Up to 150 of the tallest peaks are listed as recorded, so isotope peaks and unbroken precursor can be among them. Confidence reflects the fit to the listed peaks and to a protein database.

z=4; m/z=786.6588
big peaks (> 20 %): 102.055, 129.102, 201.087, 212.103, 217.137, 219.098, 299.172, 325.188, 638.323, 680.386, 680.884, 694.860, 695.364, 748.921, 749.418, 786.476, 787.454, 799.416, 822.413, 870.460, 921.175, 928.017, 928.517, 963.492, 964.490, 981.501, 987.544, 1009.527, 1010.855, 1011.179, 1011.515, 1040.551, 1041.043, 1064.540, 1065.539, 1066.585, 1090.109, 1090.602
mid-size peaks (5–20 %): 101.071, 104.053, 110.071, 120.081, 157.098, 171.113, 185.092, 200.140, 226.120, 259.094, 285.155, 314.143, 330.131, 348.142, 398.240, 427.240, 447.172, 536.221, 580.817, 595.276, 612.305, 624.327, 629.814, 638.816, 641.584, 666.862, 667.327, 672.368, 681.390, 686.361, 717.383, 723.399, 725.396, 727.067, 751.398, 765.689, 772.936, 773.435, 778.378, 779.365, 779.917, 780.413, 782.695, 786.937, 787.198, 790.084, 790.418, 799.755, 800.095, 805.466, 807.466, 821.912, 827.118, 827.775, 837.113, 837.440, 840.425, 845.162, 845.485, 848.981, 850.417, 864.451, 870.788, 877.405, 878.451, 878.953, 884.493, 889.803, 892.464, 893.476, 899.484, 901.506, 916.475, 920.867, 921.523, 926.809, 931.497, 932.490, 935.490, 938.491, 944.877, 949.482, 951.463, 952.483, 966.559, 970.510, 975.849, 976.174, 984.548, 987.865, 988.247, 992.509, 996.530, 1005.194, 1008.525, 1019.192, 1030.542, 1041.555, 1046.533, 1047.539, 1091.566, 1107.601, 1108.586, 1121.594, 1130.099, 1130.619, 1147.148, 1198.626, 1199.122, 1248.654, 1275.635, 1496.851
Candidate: IGQVVEHEATPNILGMVNKVEHLVSTEEA
Probability correct: 0.99
PTMs: none; Formula: C136H223N37O46S; Share of listed intensity explained: 35%; Bond coverage: 17 of 28; Protein: Large ribosomal subunit protein uL30 (rpmD, F0RF10); Protein positions: 31-59; Residues whose order the peaks leave open: V5-E8, P11-N12, M16-E21, S25-T26, E28-A29
Explained peaks:
ion	m/z
immonium Q	101.071
immonium E	102.055
immonium M	104.053
immonium H	110.071
b2	171.113
y2-18	201.087
y2	219.098
internal GQV	285.155
b3	299.172
internal PNI	325.188
y3-18	330.131
y3	348.142
b4	398.240
internal STEE	447.172
y5	536.221
b12-17^2	629.814
b12^2	638.323
b13^2	694.860
b13^2+i	695.364
b14^2	751.398
b15^2	779.917
b15^2+i	780.413
b22^3	799.416
b22^3+i	799.755
b22^3+2i	800.095
y15^2	821.912
y15^2+i	822.413
b23^3	837.113
b23^3+i	837.440
y16^2	878.451
y16^2+i	878.953
b8	892.464
b9	963.492
b9+i	964.490
b27^3	975.849
y28^3	1010.855
y19^2	1040.551
b10-18	1046.533
b10-18+i	1047.539
b10	1064.540
b10+i	1065.539
b21-17^2	1121.594
b21^2	1130.099
b22^2	1198.626
b22^2+i	1199.122
b12	1275.635
Likely co-fragmented peptide: SPEANIIKLPNISASIPQLKEAIAELQEK, 4+, precursor 786.95. Ions: b2 185.092, b6 612.305, y6 717.383, y8 901.506, b9 966.559, y9 1030.542

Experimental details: The study covers Cellulophaga lytica and Pseudosulfitobacter pseudonitzschiae. Sample conditions: material: cells from agar colonies; medium: RMAR agar (1.2% agar). Proteins were proteolysed with trypsin. Spectra were recorded on Orbitrap Exploris 480 using HCD fragmentation.